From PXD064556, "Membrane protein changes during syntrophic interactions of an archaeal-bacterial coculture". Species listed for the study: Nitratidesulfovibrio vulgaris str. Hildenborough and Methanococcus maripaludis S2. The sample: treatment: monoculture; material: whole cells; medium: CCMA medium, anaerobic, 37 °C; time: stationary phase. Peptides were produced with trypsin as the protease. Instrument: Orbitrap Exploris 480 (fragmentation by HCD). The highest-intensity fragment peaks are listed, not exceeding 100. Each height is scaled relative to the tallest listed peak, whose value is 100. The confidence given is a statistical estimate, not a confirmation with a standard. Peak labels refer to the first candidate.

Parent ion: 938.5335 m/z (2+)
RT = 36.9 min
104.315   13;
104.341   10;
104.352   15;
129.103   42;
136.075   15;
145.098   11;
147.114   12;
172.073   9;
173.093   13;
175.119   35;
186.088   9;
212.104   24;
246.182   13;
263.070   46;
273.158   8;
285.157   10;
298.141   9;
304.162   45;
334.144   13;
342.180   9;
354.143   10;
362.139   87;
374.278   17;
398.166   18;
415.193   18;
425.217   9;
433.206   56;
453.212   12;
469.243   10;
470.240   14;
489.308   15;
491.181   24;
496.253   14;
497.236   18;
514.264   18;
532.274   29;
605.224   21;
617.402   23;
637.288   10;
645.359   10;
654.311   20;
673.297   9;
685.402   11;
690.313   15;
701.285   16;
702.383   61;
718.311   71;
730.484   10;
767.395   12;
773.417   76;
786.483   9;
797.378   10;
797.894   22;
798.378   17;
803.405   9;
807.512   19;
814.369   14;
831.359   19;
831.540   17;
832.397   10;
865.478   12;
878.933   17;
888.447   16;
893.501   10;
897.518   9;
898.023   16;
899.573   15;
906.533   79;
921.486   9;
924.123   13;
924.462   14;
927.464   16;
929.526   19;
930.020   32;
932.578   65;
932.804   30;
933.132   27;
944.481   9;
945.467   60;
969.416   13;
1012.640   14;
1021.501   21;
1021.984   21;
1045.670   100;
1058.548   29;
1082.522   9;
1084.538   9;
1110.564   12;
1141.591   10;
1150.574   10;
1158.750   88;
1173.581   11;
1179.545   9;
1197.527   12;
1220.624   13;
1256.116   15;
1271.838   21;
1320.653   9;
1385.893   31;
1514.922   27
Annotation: 129.10 = y(1)-H2O, 147.11 = y(1), 246.18 = y(2), 263.07 = b(2), 298.14 = b(3)-CH4SO, 334.14 = a(3), 362.14 = b(3), 374.28 = y(3), 489.31 = y(4), 491.18 = b(4), 605.22 = b(5), 617.40 = y(5), 654.31 = b(6)-CH4SO, 690.31 = a(6), 701.29 = b(6)-NH3, 718.31 = b(6), 730.48 = y(6), 767.40 = b(7)-CH4SO, 814.37 = b(7)-NH3, 831.54 = y(7), 865.48 = b(15)++, 906.53 = parent-CH4SO++, 927.46 = b(8)-NH3, 929.53 = parent-H2O++, 930.02 = parent-NH3++, 932.58 = y(8), 944.48 = b(8), 1045.67 = y(9), 1158.75 = y(10), 1271.84 = y(11), 1385.89 = y(12), 1514.92 = y(13)
Candidates:
* M[+15.9949]DVENLIITTLKDKVK (confidence 99%)
Modifications: oxidation on M1 | Molecular formula: C82H146N20O27S | Precursor error: +7.3 ppm | Intensity explained: 45% | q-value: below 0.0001 | Taxon: Methanococcus maripaludis | Order taken from the database: M1-D2